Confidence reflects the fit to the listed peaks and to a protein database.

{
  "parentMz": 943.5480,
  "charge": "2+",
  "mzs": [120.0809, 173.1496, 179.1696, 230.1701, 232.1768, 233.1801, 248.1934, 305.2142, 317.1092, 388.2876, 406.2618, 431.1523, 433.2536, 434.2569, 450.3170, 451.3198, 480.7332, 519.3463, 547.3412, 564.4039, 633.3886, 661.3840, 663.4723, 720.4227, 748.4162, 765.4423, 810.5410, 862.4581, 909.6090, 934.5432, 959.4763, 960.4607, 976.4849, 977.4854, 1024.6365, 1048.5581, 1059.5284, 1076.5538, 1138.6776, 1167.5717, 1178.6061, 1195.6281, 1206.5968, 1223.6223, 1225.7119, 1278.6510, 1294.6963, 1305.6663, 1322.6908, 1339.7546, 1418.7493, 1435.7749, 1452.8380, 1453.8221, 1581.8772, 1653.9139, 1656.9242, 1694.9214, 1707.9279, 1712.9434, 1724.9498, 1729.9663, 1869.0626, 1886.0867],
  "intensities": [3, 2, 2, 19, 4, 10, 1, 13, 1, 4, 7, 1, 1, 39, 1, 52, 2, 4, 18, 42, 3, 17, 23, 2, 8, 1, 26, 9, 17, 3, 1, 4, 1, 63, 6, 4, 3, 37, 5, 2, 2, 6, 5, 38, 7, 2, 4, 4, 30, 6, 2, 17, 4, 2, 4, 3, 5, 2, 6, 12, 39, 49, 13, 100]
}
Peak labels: 120.08: immonium F, 305.21: intact tag, 317.11: int. SND, 406.26: a1, 431.15: int. NSND, 434.26: b1, 451.32: y1, 519.35: a2, 547.34: b2, 564.40: y2, 633.39: a3, 661.38: b3, 663.47: y3, 720.42: a4, 748.42: b4, 810.54: y4, 862.46: b5, 909.61: y5, 934.54: p-H2O^2, 959.48: b6-H2O, 960.46: b6-NH3, 977.49: b6, 1024.64: y6, 1048.56: a7, 1059.53: b7-NH3, 1076.55: b7, 1138.68: y7, 1195.63: a8, 1206.60: b8-NH3, 1223.62: b8, 1225.71: y8, 1294.70: a9, 1305.67: b9-NH3, 1322.69: b9, 1339.75: y9, 1418.75: b10-NH3, 1435.77: b10, 1452.84: y10, 1886.09: p
Rank 1: (+304.21)-ELNSNDVFVLK(+304.21)
Assignment confidence: 99%
PTMs: a TMTpro tag on the N-terminus and a TMTpro tag on K11; Molecular formula: C73[13C]14H142N16[15N]4O25; Theoretical neutral mass: 1885.0806 Da; Precursor error: +0.4 ppm; Cleavages seen: 10 of 10; Measured neutral mass: 1885.081 Da

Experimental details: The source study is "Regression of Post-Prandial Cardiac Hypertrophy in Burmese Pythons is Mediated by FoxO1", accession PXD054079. The specimen is from Python bivittatus. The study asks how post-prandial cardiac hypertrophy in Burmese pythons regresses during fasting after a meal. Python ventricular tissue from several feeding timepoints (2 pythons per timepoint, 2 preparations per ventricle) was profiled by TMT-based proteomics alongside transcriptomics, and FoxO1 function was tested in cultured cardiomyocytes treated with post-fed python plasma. Conditions of this sample: material: heart ventricle tissue; mixed: pooled feeding timepoints (TMT multiplex). Digestion: trypsin. Spectrometer: Q Exactive HF-X. The peak lists were processed by MaxQuant, which moves fragments of known charge to their 1+ m/z.